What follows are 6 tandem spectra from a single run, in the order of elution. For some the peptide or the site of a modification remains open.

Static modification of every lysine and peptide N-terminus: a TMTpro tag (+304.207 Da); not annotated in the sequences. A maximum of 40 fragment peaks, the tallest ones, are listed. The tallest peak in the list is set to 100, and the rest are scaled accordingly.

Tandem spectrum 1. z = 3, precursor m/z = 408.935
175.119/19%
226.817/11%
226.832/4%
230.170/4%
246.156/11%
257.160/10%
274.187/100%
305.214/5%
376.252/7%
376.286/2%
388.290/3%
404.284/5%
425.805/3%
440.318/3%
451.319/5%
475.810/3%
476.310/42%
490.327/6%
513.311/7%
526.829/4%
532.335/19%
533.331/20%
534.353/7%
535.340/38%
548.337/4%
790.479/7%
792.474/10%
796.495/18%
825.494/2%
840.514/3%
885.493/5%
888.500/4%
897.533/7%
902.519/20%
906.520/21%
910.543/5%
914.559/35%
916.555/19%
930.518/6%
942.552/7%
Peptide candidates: unknown

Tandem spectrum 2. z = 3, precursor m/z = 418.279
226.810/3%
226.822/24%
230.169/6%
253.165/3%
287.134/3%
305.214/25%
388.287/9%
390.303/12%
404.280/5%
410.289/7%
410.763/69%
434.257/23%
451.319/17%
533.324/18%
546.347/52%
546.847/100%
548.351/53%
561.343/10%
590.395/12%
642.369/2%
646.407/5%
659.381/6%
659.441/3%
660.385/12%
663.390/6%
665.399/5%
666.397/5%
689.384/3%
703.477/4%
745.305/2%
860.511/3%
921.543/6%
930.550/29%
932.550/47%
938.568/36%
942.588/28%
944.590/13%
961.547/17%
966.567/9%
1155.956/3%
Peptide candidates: no confident match

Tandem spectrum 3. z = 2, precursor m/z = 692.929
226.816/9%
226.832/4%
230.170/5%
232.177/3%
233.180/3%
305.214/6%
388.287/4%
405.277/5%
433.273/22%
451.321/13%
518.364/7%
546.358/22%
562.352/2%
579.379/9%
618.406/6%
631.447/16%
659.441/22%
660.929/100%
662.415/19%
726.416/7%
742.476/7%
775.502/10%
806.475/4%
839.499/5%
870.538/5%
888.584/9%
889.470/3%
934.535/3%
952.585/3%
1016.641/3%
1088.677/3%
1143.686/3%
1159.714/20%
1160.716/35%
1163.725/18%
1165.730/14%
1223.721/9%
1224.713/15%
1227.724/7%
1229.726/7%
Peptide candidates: unidentified

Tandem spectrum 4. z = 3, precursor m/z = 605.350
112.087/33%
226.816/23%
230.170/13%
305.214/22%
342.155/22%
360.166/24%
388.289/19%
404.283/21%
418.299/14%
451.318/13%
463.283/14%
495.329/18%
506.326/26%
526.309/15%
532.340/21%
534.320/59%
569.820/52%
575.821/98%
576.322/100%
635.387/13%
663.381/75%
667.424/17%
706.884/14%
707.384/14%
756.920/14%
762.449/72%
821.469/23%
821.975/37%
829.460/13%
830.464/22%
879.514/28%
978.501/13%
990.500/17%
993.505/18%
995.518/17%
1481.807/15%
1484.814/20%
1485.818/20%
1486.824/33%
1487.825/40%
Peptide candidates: unknown

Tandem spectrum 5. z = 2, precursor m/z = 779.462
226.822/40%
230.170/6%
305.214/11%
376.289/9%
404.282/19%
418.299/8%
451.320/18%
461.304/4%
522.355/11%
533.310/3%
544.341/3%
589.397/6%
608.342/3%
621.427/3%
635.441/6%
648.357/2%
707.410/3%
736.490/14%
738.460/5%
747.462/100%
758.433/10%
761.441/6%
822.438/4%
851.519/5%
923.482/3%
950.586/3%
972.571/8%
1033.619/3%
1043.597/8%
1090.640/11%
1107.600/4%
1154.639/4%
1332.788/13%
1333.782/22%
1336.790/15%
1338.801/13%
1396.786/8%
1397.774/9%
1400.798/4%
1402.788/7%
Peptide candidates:
1. MSAIESIAK [leaning]
What each peak is:
226.822/40% (unknown)
230.170/6% (unknown)
305.214/11% (cleaved tag)
376.289/9% (unknown)
404.282/19% (unknown)
418.299/8% (unknown)
451.320/18% (y1)
461.304/4% (unknown)
522.355/11% (y2)
533.310/3% (unknown)
544.341/3% (unknown)
589.397/6% (unknown)
608.342/3% (unknown)
621.427/3% (unknown)
635.441/6% (y3)
648.357/2% (unknown)
707.410/3% (b4)
736.490/14% (unknown)
738.460/5% (unknown)
747.462/100% (unknown)
758.433/10% (unknown)
761.441/6% (unknown)
822.438/4% (unknown)
851.519/5% (y5)
923.482/3% (b6)
950.586/3% (unknown)
972.571/8% (unknown)
1033.619/3% (unknown)
1043.597/8% (unknown)
1090.640/11% (unknown)
1107.600/4% (b8)
1154.639/4% (unknown)
1332.788/13% (unknown)
1333.782/22% (unknown)
1336.790/15% (unknown)
1338.801/13% (unknown)
1396.786/8% (unknown)
1397.774/9% (unknown)
1400.798/4% (unknown)
1402.788/7% (unknown)

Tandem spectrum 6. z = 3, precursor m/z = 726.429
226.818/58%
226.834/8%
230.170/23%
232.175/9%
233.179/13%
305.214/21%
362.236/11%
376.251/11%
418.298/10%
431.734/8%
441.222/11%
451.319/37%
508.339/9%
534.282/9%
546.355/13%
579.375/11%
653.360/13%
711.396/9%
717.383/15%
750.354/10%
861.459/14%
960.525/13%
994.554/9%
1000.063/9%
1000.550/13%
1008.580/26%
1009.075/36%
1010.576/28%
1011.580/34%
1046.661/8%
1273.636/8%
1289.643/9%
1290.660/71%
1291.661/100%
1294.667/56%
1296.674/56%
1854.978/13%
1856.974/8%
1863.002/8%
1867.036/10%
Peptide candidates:
1. GGDSELNGLFKK [leaning]
What each peak is:
226.818/58% (unknown)
226.834/8% (unknown)
230.170/23% (unknown)
232.175/9% (unknown)
233.179/13% (unknown)
305.214/21% (cleaved tag)
362.236/11% (b1)
376.251/11% (unknown)
418.298/10% (unknown)
431.734/8% (unknown)
441.222/11% (unknown)
451.319/37% (y1)
508.339/9% (unknown)
534.282/9% (b3)
546.355/13% (unknown)
579.375/11% (unknown)
653.360/13% (unknown)
711.396/9% (unknown)
717.383/15% (unknown)
750.354/10% (b5)
861.459/14% (unknown)
960.525/13% (unknown)
994.554/9% (unknown)
1000.063/9% (unknown)
1000.550/13% (unknown)
1008.580/26% (unknown)
1009.075/36% (unknown)
1010.576/28% (unknown)
1011.580/34% (unknown)
1046.661/8% (unknown)
1273.636/8% (unknown)
1289.643/9% (unknown)
1290.660/71% (unknown)
1291.661/100% (unknown)
1294.667/56% (b10)
1296.674/56% (unknown)
1854.978/13% (unknown)
1856.974/8% (unknown)
1863.002/8% (unknown)
1867.036/10% (unknown)

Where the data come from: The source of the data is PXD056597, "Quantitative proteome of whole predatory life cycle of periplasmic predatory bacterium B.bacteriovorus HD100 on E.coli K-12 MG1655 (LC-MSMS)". Sample source (organism): Bdellovibrio bacteriovorus HD100. Experimental condition: strain: HD100 and K-12 MG1655; material: cell pellet; genotype: wild type; medium: Ca/HEPES buffer. Protease used: trypsin. These spectra were measured on Orbitrap Fusion Lumos.